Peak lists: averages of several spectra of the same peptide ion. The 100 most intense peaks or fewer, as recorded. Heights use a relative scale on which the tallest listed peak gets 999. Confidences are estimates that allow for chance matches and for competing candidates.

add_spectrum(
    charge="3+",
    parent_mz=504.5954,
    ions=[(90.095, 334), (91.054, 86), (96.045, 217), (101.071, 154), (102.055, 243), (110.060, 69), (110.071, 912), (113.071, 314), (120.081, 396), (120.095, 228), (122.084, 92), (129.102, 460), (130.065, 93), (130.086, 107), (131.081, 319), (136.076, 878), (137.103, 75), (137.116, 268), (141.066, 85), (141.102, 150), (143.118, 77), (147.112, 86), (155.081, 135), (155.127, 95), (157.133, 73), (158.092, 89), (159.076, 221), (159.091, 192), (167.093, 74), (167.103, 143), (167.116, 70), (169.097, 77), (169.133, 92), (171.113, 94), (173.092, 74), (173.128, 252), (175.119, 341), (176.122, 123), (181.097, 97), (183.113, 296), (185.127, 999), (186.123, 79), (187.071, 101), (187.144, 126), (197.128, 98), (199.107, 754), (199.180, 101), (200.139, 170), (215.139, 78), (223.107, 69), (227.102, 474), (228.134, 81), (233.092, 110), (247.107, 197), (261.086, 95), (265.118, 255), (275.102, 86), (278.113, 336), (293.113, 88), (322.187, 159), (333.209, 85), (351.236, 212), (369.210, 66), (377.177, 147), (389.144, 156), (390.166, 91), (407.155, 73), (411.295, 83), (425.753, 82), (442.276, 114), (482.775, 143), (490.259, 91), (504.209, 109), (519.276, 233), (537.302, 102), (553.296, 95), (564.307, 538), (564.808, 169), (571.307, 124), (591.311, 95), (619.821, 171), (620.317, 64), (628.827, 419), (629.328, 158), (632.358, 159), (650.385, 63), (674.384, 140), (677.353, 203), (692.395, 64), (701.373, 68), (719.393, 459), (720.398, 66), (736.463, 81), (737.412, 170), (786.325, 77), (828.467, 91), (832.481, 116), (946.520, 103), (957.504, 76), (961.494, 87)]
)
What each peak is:
102.055  imm. E
131.081  a2
136.076  imm. Y
141.066  b2-H2O
159.076  b2
167.116  y1-H2O
185.127  y1
228.134  a3
351.236  y2
369.210  y6(2+)
389.144  internal-EYN-H2O
390.166  internal-PEY
407.155  internal-EYN
425.753  y7(2+)
482.775  y8(2+)
504.209  internal-PEYN
537.302  y4
564.307  y9(2+)
564.808  y9(2+) 13C
619.821  y10-H2O(2+)
620.317  y10-H2O(2+) 13C
628.827  y10(2+)
629.328  y10(2+) 13C
650.385  y5
677.353  y11(2+)
737.412  y6
832.481  y7-H2O
Suggested sequence: GTPEYNISLGER[Label:13C(6)15N(4)]R[Label:13C(6)15N(4)] [firm]
Modified residues: a heavy SILAC label on R12 and a heavy SILAC label on R13
Molecular formula: C51[13C]12H102N12[15N]8O22
Backbone bonds with an ion: 10 of 12
Source protein: Peptidoglycan-associated lipoprotein (pal, P0A912)
Position in protein: 113-125
Organism: Escherichia coli
Residues the ladder does not order: G1-T2, G10-E11

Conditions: Sample from Escherichia coli. Which fragmentation method? HCD.